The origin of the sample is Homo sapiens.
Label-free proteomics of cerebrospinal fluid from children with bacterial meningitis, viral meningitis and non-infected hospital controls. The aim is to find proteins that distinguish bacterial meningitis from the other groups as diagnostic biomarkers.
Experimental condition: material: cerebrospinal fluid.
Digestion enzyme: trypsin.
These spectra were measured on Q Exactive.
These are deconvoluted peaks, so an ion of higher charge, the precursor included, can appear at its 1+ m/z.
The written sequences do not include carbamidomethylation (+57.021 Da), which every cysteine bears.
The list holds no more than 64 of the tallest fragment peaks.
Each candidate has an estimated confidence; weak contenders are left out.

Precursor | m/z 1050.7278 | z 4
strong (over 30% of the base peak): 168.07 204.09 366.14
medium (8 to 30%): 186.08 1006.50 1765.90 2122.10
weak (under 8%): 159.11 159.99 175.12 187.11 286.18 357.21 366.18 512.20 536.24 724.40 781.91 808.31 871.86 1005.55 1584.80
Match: no confident match